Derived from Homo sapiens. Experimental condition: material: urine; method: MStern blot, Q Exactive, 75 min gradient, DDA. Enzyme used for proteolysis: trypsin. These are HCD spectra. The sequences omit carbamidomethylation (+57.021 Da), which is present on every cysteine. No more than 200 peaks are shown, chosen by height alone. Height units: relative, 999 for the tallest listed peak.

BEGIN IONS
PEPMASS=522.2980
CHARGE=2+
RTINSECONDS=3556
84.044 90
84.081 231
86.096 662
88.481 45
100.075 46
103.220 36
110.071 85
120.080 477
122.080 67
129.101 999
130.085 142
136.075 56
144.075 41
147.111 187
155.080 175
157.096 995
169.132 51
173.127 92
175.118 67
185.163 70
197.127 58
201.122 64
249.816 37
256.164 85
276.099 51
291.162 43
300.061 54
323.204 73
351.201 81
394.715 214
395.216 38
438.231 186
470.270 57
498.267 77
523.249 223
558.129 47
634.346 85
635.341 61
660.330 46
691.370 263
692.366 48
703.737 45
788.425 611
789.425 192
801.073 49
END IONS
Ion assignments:
* 147.111 = y1
* 291.162 = y3
* 438.231 = y4
* 634.346 = y6
* 691.370 = y7
* 788.425 = y8
* 394.715 = y8++
* 157.096 = b1
* 256.164 = b2
* 130.085 = y1-NH3
* 129.101 = a1
* 155.080 = int PG
* 169.132 = int VP-CO
* 197.127 = int VP
* 351.201 = int VPGP
* 498.267 = int PGPVF
* 84.081 = imm K-NH3
* 86.096 = imm L/I
* 120.080 = imm F
* 395.216 = y8++ 13C
* 789.425 = y8 13C
Candidates, best first: {"[+43.0058]-LVPGPVFGSK": 0.99}
Modifications: carbamylation on the N-terminus
Molecular formula: C49H78N12O13